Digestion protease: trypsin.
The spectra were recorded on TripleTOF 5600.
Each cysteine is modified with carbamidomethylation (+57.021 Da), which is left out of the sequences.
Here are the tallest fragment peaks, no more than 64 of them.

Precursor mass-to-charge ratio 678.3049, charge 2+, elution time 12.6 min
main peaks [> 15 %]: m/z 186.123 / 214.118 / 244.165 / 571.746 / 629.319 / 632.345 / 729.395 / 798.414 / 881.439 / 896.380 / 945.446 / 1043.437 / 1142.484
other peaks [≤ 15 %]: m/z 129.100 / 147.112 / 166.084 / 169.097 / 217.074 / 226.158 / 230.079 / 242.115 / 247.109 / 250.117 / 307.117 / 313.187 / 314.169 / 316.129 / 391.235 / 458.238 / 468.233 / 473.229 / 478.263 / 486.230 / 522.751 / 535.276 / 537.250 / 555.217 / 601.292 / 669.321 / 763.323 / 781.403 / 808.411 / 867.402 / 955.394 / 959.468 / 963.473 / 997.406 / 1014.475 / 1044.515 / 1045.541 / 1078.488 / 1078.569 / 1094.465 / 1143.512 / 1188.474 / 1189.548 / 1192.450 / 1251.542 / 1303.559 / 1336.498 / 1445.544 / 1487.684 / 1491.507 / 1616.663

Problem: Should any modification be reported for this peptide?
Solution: Yes, it bears oxidation on M4 and phosphorylation on S5.

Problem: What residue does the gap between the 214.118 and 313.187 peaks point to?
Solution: The spacing of 99.069 matches valine (V), whose residue mass is 99.068.

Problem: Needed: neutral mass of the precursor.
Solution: 1354.595 Da, obtained as 2 × (m/z − 1.00728).

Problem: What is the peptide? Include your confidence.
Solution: {"NVVM[+15.9949]S[+79.9663]PPGSFPK": 0.99}

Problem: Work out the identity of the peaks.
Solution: 147.112 [y(1)] | 244.165 [y(2)] | 391.235 [y(3)] | 478.263 [y(4)] | 632.345 [y(6)] | 729.395 [y(7)] | 896.380 [y(8)] | 1043.437 [y(9)] | 1142.484 [y(10)] | 571.746 [y(10)^2] | 214.118 [b(2)] | 313.187 [b(3)] | 798.414 [y(8)-H3PO4] | 945.446 [y(9)-H3PO4] | 473.229 [y(9)-H3PO4^2] | 1044.515 [y(10)-H3PO4] | 1078.488 [y(10)-CH4SO] | 867.402 [b(9)-H3PO4] | 1014.475 [b(10)-H3PO4] | 186.123 [a(2)] | 629.319 [prec-H3PO4^2] | 242.115 [int PGS] | 247.109 [int VM[+15.9949]]

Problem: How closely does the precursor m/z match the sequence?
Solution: The calculated m/z equals 678.3069; accordingly, the error equals -2.9 ppm.

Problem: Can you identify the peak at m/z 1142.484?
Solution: The ion y(10) gives the peak at m/z 1142.484; it corresponds to the last 10 residues (VMSPPGSFPK), charge 1+.

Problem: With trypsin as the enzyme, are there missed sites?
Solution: It has none.

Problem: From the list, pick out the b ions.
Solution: b2 and b3.